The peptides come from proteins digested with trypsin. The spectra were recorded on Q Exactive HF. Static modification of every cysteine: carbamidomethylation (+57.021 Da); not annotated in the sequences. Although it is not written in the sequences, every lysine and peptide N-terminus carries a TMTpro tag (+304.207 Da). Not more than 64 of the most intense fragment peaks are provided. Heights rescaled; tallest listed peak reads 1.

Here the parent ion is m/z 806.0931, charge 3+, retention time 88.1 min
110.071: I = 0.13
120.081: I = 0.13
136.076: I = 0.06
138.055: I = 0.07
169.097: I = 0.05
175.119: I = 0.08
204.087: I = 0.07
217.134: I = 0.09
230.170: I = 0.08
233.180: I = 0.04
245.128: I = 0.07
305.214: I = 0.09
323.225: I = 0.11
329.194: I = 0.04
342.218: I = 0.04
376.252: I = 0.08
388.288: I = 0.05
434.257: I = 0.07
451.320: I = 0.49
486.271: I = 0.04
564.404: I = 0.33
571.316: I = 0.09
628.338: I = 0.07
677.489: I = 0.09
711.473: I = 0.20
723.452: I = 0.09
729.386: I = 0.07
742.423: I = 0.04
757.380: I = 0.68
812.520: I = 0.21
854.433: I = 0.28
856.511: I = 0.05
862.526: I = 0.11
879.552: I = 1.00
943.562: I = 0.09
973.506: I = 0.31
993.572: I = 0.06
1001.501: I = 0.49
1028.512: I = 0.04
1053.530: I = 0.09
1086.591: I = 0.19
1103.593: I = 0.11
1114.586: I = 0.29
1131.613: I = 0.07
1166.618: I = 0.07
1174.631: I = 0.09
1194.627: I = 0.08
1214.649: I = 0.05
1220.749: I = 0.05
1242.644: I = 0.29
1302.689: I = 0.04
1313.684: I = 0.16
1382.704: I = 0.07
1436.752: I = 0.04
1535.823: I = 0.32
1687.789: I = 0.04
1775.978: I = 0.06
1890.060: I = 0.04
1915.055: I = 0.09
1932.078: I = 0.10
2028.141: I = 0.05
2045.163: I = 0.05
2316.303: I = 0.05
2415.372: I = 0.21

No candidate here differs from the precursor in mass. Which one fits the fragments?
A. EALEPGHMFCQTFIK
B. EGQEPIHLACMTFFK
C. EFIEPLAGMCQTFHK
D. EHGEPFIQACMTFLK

D - EHGEPFIQACMTFLK. The b and y ions that match come to 5 for A, 2 for B, 2 for C and 17 for D.

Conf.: very strong, 99%
Explained peaks:
757.380	b4+
1001.501	b6+
451.320	y1+
564.404	y2+
973.506	a6+
1242.644	b8+
1114.586	b7+
854.433	b5+
812.520	y4+
711.473	y3+
1086.591	a7+
1313.684	b9+
110.071	imm(H)
120.081	imm(F)
1103.593	y6+
305.214	tag ion
943.562	y5+
571.316	b2+
217.134	PF-CO internal
1174.631	y7+
729.386	a4+
245.128	PF internal
434.257	b1+
628.338	b3+
1214.649	a8+
1302.689	y8+
1687.789	b12-H2O+
486.271	PFIQ internal